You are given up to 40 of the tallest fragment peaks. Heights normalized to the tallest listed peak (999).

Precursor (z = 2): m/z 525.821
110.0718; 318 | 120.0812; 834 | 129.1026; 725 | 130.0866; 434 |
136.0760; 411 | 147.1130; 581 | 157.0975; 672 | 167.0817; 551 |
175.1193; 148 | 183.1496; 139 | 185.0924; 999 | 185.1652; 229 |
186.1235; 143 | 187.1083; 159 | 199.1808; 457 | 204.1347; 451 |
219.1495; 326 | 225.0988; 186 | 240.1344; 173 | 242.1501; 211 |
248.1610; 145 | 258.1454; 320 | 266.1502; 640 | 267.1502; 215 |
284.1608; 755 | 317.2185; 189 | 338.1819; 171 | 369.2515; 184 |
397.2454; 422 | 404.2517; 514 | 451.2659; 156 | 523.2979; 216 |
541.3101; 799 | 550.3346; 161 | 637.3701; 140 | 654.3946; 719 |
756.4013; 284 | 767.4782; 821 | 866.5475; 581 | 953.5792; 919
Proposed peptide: PSVLIHSLGK
Certainty: near certain, 99%
Alternative assignments: nothing close
Monoisotopic mass: 1049.6233 Da
Matched intensity: 78%
Bonds covered: 9 of 9
Neutral mass: 1049.627 Da
Order taken from the database: none
Explained peaks:
110.0718; 318 Imm-H | 120.0812; 834 ? | 129.1026; 725 y1-H2O+ | 130.0866; 434 y1-NH3+ |
136.0760; 411 ? | 147.1130; 581 y1+ | 157.0975; 672 a2+ | 167.0817; 551 b2-H2O+ |
175.1193; 148 ? | 183.1496; 139 ? | 185.0924; 999 b2+ | 185.1652; 229 ? |
186.1235; 143 y2-H2O+ | 187.1083; 159 y2-NH3+ | 199.1808; 457 ? | 204.1347; 451 y2+ |
219.1495; 326 ? | 225.0988; 186 int. HS | 240.1344; 173 int. SLG-H2O | 242.1501; 211 ? |
248.1610; 145 ? | 258.1454; 320 int. SLG | 266.1502; 640 b3-H2O+ | 267.1502; 215 ? |
284.1608; 755 b3+ | 317.2185; 189 y3+ | 338.1819; 171 int. IHS | 369.2515; 184 a4+ |
397.2454; 422 b4+ | 404.2517; 514 y4+ | 451.2659; 156 int. LIHS | 523.2979; 216 y5-H2O+ |
541.3101; 799 y5+ | 550.3346; 161 ? | 637.3701; 140 y6-NH3+ | 654.3946; 719 y6+ |
756.4013; 284 ? | 767.4782; 821 y7+ | 866.5475; 581 y8+ | 953.5792; 919 y9+

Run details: The sample derives from Homo sapiens. Recorded for this sample: strain: HEK293T; material: cells; method: Q Exactive, data-dependent MS/MS. Note that fragmentation was by HCD.